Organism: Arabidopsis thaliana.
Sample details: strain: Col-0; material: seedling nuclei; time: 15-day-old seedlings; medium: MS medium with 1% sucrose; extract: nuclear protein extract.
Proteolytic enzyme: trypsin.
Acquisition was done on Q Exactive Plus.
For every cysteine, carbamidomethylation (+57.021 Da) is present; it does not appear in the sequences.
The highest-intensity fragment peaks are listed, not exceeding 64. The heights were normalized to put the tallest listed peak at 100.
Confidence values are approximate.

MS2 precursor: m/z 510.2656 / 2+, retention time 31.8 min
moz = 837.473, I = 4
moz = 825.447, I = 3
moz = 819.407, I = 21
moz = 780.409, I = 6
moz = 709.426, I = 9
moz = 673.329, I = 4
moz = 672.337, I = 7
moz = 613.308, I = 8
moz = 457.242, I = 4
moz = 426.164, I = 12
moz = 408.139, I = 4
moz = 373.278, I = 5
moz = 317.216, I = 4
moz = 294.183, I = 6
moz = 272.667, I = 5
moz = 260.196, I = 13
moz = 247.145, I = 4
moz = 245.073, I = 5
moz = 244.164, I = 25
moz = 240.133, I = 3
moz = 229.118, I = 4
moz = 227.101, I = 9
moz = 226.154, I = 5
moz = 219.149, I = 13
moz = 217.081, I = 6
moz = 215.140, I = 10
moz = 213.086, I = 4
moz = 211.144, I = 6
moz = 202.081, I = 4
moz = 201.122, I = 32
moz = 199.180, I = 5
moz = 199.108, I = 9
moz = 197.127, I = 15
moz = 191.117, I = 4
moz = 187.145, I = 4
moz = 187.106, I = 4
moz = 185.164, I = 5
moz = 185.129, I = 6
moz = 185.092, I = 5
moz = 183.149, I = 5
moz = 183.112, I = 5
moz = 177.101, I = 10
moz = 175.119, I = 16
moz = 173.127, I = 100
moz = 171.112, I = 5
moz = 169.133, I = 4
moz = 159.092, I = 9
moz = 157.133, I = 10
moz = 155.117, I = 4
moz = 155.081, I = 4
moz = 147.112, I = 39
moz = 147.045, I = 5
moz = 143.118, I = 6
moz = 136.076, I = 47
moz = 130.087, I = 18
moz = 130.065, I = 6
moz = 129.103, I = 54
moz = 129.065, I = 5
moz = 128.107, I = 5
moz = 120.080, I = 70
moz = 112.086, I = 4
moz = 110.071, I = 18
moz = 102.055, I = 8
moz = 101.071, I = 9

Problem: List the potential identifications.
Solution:
1. TVFGGTYFK	0.99

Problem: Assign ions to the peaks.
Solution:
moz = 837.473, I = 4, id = unknown
moz = 825.447, I = 3, id = unknown
moz = 819.407, I = 21, id = y7
moz = 780.409, I = 6, id = unknown
moz = 709.426, I = 9, id = unknown
moz = 673.329, I = 4, id = unknown
moz = 672.337, I = 7, id = y6
moz = 613.308, I = 8, id = unknown
moz = 457.242, I = 4, id = y3
moz = 426.164, I = 12, id = unknown
moz = 408.139, I = 4, id = unknown
moz = 373.278, I = 5, id = unknown
moz = 317.216, I = 4, id = unknown
moz = 294.183, I = 6, id = y2
moz = 272.667, I = 5, id = unknown
moz = 260.196, I = 13, id = unknown
moz = 247.145, I = 4, id = int VF
moz = 245.073, I = 5, id = unknown
moz = 244.164, I = 25, id = unknown
moz = 240.133, I = 3, id = unknown
moz = 229.118, I = 4, id = unknown
moz = 227.101, I = 9, id = unknown
moz = 226.154, I = 5, id = unknown
moz = 219.149, I = 13, id = int VF-CO
moz = 217.081, I = 6, id = unknown
moz = 215.140, I = 10, id = unknown
moz = 213.086, I = 4, id = unknown
moz = 211.144, I = 6, id = unknown
moz = 202.081, I = 4, id = unknown
moz = 201.122, I = 32, id = b2
moz = 199.180, I = 5, id = unknown
moz = 199.108, I = 9, id = unknown
moz = 197.127, I = 15, id = unknown
moz = 191.117, I = 4, id = unknown
moz = 187.145, I = 4, id = unknown
moz = 187.106, I = 4, id = unknown
moz = 185.164, I = 5, id = unknown
moz = 185.129, I = 6, id = unknown
moz = 185.092, I = 5, id = unknown
moz = 183.149, I = 5, id = unknown
moz = 183.112, I = 5, id = b2-H2O
moz = 177.101, I = 10, id = unknown
moz = 175.119, I = 16, id = unknown
moz = 173.127, I = 100, id = a2
moz = 171.112, I = 5, id = unknown
moz = 169.133, I = 4, id = unknown
moz = 159.092, I = 9, id = unknown
moz = 157.133, I = 10, id = unknown
moz = 155.117, I = 4, id = unknown
moz = 155.081, I = 4, id = unknown
moz = 147.112, I = 39, id = y1
moz = 147.045, I = 5, id = unknown
moz = 143.118, I = 6, id = unknown
moz = 136.076, I = 47, id = Y immonium
moz = 130.087, I = 18, id = y1-NH3
moz = 130.065, I = 6, id = unknown
moz = 129.103, I = 54, id = y1-H2O
moz = 129.065, I = 5, id = unknown
moz = 128.107, I = 5, id = unknown
moz = 120.080, I = 70, id = F immonium
moz = 112.086, I = 4, id = unknown
moz = 110.071, I = 18, id = unknown
moz = 102.055, I = 8, id = unknown
moz = 101.071, I = 9, id = unknown